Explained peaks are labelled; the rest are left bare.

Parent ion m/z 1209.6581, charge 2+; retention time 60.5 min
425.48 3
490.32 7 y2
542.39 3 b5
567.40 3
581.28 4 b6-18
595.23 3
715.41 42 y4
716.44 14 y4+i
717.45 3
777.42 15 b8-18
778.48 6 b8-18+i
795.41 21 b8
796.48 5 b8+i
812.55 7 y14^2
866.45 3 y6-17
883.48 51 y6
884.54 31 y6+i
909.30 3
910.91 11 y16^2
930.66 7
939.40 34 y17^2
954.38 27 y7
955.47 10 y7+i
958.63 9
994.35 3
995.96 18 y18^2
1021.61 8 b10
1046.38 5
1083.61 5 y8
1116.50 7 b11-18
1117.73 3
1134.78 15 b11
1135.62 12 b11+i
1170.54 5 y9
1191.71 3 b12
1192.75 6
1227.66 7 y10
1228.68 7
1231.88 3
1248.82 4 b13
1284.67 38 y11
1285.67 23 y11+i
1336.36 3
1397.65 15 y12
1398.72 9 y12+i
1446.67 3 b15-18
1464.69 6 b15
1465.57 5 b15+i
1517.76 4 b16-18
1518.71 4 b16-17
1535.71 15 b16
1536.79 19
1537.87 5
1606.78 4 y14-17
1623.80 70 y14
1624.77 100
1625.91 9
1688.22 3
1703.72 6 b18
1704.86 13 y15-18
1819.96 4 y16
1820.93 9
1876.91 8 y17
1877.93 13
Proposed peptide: LDVTLGPVPEIGGSEAPAPQNK(tmt)
Certainty: 99%
Modifications: a TMT 6/10/11-plex tag on K22 | Formula: C104[13C]4H177N26[15N]O35 | Precursor mass error: +0.5 ppm | Intensity explained: 73% | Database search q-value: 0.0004 | Protein match: Probable rRNA-processing protein EBP2 (EBNA1BP2, Q99848) | Position in protein: 70-91 | Protein's organism: Homo sapiens | Residues whose order the peaks leave open: L1-T4, P7-V8, P9-E10, P17-A18, P19-Q20, N21-K22

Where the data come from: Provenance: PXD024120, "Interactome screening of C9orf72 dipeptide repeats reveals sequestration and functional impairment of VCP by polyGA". Sample organism: Homo sapiens. Sample details: strain: HEK293T; material: cells; extract: streptavidin pull-down of biotinylated proteins; mixed conditions: BioID2 alone, BioID2-polyGP, -polyGA, -polyPA, -polyGR, -polyPR, pools. Enzymatic digestion was performed using trypsin. MS/MS on Orbitrap Fusion Lumos, fragmentation by CID. MS2 resolution: low (0.5 m/z tolerance).